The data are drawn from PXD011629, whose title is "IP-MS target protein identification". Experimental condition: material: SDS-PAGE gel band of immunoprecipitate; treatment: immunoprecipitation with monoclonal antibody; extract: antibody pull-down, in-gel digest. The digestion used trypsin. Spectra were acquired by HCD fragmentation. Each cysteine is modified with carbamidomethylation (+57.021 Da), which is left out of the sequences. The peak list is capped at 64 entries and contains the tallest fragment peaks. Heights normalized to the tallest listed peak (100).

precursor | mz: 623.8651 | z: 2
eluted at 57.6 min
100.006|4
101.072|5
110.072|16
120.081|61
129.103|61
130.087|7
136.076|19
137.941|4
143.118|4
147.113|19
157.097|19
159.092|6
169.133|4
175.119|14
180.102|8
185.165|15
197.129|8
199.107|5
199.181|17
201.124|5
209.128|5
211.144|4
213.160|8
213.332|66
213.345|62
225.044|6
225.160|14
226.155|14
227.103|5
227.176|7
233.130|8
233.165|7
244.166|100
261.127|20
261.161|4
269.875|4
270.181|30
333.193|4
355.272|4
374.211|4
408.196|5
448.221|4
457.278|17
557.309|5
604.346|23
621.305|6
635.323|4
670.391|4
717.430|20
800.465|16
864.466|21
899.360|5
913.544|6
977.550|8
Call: GVLLM[+15.9949]LFGGVPK
ID confidence: near certain, 99%
Close rivals: none in contention
Modified residues: oxidation on M5
Theoretical neutral mass: 1245.7155 Da
Share of listed intensity explained: 64%
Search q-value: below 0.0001
Protein match: DNA replication licensing factor MCM6 (MCM6, Q14566)
Position in protein: 367-378
Neutral mass: 1245.716 Da
Stretches of unproven order: G1-V2, G8-V10
Annotation:
mz,ion
244.17,y2+
129.10,a2+
120.08,Imm-F
270.18,b3+
604.35,y6+
864.47,y8+
717.43,y7+
261.13,LM[+15.9949] internal
157.10,b2+
147.11,y1+
199.18,LL-CO internal
457.28,y5+
800.47,y8-CH4SO+
185.17,VL-CO internal
226.16,y2-H2O+
977.55,y9+
197.13,VP internal
233.13,LM[+15.9949]-CO internal
213.16,VL internal
233.17,LF-CO internal
227.18,LL internal
130.09,y1-NH3+
408.20,M[+15.9949]LF internal
261.16,LF internal
374.21,LLM[+15.9949] internal
169.13,VP-CO internal